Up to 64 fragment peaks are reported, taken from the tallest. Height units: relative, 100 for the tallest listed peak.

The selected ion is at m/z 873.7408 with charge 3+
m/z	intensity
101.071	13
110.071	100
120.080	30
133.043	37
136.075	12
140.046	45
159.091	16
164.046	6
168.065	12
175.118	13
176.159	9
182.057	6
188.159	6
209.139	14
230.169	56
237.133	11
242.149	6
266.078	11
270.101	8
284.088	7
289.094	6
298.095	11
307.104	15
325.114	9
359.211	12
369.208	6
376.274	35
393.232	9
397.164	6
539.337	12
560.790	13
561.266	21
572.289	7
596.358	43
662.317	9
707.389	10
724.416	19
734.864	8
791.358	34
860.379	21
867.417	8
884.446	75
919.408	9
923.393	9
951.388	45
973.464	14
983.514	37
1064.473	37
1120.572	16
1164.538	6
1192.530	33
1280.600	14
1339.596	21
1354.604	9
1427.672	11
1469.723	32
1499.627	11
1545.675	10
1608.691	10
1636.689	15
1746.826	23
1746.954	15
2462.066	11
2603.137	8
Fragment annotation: 376.274 is y1 +K[+229.1629] | 539.337 is y2 +Y | 596.358 is y3 +G | 724.416 is y4 +Q | 884.446 is y5 +C[+57.0215] | 983.514 is y6 +V | 1120.572 is y7 +H | 560.790 is y7++ | 1280.600 is y8 +C[+57.0215] | 1427.672 is y9 +F | 359.211 is b1 +[+229.1629]-E | 561.266 is b3 +SD | 662.317 is b4 +T | 791.358 is b5 +E | 951.388 is b6 +C[+57.0215] | 1064.473 is b7 +L | 1192.530 is b8 +Q | 1339.596 is b9 +F | 1499.627 is b10 +C[+57.0215] | 1636.689 is b11 +H | 707.389 is y4-NH3 | 867.417 is y5-NH3 | 923.393 is a6 | 1164.538 is a8 | 1608.691 is a11 | 209.139 is int(HV-CO) | 237.133 is int(HV) | 242.149 is int(LQ) | 270.101 is int(C[+57.0215]H-CO) | 289.094 is int(C[+57.0215]Q) | 298.095 is int(C[+57.0215]H) | 397.164 is int(C[+57.0215]HV) | 101.071 is immonium Q | 110.071 is immonium H | 120.080 is immonium F | 133.043 is immonium C(cam) | 136.075 is immonium Y | 230.169 is whole tag
Peptide: [+229.1629]-ESDTEC[+57.0215]LQFC[+57.0215]HVC[+57.0215]QGYK[+229.1629]
How sure: 99%
Elemental formula: C105[13C]8H173N27[15N]2O36S3
Explained intensity: 72%
Backbone bonds with an ion: 15 of 16
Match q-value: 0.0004
Measured neutral mass: 2618.201 Da

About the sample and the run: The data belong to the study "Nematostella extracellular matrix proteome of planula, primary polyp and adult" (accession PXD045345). The biological source of the sample is Nematostella vectensis. Recorded for this sample: material: decellularized mesoglea (extracellular matrix). For digestion, trypsin was used. Data were collected on Q Exactive.